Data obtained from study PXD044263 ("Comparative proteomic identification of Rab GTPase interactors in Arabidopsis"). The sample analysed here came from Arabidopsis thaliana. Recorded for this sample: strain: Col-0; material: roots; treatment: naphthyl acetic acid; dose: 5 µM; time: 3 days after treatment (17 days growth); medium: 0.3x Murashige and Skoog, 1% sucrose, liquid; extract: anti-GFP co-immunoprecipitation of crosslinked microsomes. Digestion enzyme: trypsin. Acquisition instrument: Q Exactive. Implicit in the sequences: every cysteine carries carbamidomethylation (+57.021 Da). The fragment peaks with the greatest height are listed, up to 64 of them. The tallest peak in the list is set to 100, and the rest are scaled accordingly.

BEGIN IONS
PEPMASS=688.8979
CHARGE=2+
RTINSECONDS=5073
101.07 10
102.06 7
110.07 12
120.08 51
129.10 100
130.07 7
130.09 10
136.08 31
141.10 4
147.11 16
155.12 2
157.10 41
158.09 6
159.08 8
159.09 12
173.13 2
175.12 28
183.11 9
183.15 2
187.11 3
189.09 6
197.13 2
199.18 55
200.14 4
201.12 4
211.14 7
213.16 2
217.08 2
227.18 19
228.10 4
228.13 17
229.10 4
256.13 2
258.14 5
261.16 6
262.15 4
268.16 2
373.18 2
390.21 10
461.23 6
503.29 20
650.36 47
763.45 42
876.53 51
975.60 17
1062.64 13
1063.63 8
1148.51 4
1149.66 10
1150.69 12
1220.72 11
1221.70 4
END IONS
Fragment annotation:
y1 +R 175.12
y2 +S 262.15
y3 +Q 390.21
y4 +L 503.29
y5 +F 650.36
y6 +L 763.45
y7 +L 876.53
y8 +V 975.60
y10 +SS 1149.66
b2 +GV 157.10
b3 +A 228.13
y1-NH3 158.09
y3-NH3 373.18
a2 129.10
a3 200.14
internal AS 159.08
internal SV 187.11
internal LL-CO 199.18
internal VL 213.16
internal LL 227.18
internal VAS 258.14
internal LF 261.16
imm Q 101.07
imm F 120.08
Ranking:
* GVASSVLLFLQSR (confident, 99%)
Formula: C62H105N17O18
Precursor mass error: -0.8 ppm
Bond coverage: 10 of 12
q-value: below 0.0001
Order not shown by the fragments: G1-V2